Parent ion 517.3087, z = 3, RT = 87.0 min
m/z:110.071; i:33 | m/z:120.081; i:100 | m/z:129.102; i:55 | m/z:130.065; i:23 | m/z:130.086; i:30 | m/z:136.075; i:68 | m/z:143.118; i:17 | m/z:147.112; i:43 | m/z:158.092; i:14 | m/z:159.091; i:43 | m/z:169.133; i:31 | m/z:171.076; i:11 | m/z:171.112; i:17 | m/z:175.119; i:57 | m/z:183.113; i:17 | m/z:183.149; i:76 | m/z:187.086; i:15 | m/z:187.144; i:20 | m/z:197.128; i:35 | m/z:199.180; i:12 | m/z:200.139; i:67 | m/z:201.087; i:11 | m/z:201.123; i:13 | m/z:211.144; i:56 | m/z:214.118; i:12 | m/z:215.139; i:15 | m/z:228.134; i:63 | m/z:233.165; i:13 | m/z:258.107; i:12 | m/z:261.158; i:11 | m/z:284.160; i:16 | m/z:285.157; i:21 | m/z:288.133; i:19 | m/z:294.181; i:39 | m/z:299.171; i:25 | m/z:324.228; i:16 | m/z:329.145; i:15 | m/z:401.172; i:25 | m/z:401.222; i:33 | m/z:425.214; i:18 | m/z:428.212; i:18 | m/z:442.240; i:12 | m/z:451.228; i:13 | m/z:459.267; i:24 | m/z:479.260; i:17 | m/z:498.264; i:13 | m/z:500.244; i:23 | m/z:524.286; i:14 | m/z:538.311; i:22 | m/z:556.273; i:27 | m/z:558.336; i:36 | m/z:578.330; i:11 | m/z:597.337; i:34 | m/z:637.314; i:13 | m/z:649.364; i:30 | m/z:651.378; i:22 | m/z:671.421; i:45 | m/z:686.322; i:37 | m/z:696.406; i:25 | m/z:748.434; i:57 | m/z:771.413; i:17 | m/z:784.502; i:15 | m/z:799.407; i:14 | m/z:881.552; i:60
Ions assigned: 175.119 [y1 +R], 459.267 [y4 +QGV], 558.336 [y5 +V], 671.421 [y6 +L], 784.502 [y7 +L], 881.552 [y8 +P], 228.134 [b2 +(+57.02)-AV], 299.171 [b3 +A], 428.212 [b4 +E], 556.273 [b5 +Q], 158.092 [y1-NH3], 442.240 [y4-NH3], 200.139 [a2], 285.157 [VQG internal], 324.228 [IPL internal], 329.145 [AEQ internal]
Proposed sequence: (+57.02)-AVAEQIPLLVQGVR (prob. 75%)
Observed mass: 1548.904 Da

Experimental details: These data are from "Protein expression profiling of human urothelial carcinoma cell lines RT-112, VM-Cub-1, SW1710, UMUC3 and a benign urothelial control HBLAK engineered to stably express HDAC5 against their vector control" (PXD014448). The sample was taken from Homo sapiens. Cells lysed in urea/thiourea/CHAPS buffer, proteins stacked in acrylamide gel, in-gel trypsin digestion; label-free LC-MS on Ultimate 3000 RSLC with 2 h gradient and Q Exactive Plus, data-dependent top10; MaxQuant LFQ. Experimental condition: strain: UM-UC-3; material: cultured cells; genotype: empty vector control; health: urothelial carcinoma; medium: DMEM GlutaMAX with 10% fetal calf serum. Proteins were proteolysed with trypsin. Method used for fragmentation: HCD.